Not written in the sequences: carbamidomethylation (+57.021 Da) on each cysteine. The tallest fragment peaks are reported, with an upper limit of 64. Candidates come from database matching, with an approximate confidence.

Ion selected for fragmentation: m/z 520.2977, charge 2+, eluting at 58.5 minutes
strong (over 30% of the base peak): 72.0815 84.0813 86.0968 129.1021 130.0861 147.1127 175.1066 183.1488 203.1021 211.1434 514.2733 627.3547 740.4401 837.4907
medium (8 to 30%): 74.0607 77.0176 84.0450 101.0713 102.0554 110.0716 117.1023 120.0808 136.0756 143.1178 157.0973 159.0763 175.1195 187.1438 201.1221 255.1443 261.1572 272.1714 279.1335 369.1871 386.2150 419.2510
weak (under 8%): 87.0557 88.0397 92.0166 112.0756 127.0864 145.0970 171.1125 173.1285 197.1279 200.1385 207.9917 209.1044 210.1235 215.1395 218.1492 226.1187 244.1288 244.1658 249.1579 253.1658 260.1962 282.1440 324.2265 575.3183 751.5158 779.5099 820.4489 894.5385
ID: TTPLLQNPR
ID confidence: 99%
Mods: none; Formula: C45H78N14O14; Calculated monoisotopic mass: 1038.5822 Da; Mass error: -1.3 ppm; Matched intensity: 57%; Bonds covered: 7 of 8; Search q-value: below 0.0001; From protein: Peptidase A1 domain-containing protein (LOC100809988, I1JGY9); Measured neutral mass: 1038.581 Da; Residues the ladder does not order: none
Peaks accounted for: a1 at 74.0607 | imm Q-NH3 at 84.0450 | imm L/I at 86.0968 | imm N at 87.0557 | imm Q at 101.0713 | a2 at 175.1066 | y1 at 175.1195 | internal PL-CO at 183.1488 | b2 at 203.1021 | internal PL at 211.1434 | y2-NH3 at 255.1443 | y2 at 272.1714 | b3-H2O at 282.1440 | internal PLL at 324.2265 | y3-NH3 at 369.1871 | y3 at 386.2150 | y7++ at 419.2510 | y4 at 514.2733 | y5 at 627.3547 | y6 at 740.4401 | y7 at 837.4907

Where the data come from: This sample is of Glycine max origin. Recorded for this sample: material: leaf; setting: growth chamber, vermiculite; time: 28 days after planting. The proteins had been digested by trypsin. Measurements were performed with Q Exactive HF as the instrument.